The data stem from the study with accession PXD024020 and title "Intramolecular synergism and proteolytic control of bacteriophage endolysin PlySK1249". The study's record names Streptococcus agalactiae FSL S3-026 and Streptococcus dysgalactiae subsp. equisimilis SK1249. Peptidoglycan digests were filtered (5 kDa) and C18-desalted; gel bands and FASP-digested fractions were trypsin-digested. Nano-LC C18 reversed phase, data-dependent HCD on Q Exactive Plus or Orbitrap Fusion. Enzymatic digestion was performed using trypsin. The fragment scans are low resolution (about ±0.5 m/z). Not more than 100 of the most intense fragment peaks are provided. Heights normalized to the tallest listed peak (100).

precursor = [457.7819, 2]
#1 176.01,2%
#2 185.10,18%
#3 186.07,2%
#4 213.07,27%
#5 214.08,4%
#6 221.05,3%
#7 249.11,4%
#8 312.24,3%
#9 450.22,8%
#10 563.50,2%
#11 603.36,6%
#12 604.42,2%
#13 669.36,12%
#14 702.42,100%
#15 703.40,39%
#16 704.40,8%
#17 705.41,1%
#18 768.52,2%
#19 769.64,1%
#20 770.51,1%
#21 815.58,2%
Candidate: VIVDDIIK
Probability: 95%
Precursor mass error: +0.9 ppm
Cleavages seen: 3 of 7
Cleavage: one end was not made by the enzyme
What each peak is: 185.10 a2; 213.07 b2; 312.24 b3; 603.36 y5; 604.42 y5 13C; 702.42 y6; 703.40 y6 13C; 768.52 b7; 769.64 b7 13C